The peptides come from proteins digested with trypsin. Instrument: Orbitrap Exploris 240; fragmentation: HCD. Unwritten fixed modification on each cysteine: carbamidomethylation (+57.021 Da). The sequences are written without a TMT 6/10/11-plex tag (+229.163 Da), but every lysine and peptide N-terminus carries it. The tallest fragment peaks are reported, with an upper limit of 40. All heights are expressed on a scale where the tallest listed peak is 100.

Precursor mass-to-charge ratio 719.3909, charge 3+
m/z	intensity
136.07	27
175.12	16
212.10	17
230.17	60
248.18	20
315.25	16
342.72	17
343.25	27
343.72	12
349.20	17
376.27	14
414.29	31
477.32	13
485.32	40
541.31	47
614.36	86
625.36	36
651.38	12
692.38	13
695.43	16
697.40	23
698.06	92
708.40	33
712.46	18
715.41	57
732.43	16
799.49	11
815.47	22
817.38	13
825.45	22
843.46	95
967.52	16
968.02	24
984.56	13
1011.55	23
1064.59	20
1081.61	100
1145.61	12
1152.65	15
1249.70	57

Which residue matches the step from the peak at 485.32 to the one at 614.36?
They sit 129.04 apart, and that matches glutamate (E) (residue mass 129.04).

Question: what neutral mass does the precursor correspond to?
That works out to 2155.151 Da: (m/z − 1.00728) × 3.

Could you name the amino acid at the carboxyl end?
Arginine [R].

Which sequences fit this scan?
LAAETQPAPNASPM(+15.99)KR
Assignment confidence: 0.99

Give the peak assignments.
y1 at 175.12, intact tag at 230.17, a1 at 315.25, b1 at 343.25, b2 at 414.29, b3 at 485.32, b4 at 614.36, b5-H2O at 697.40, prec-CH4SO+++ at 698.06, y4-CH4SO at 712.46, b5 at 715.41, y5-CH4SO at 799.49, a6 at 815.47, b6-H2O at 825.45, b6 at 843.46, y7-CH4SO at 984.56, b8 at 1011.55, y8-CH4SO at 1081.61, y8 at 1145.61, y9-CH4SO at 1152.65, y10-CH4SO at 1249.70

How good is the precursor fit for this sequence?
Calculated m/z: 719.4014; error: -14.7 ppm.

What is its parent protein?
Voltage-dependent N-type calcium channel subunit alpha-1B (Cacna1b, O55017), residues 1996 to 2011.

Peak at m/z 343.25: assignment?
m/z 343.25 = b1; the first residue (L), charge 1+.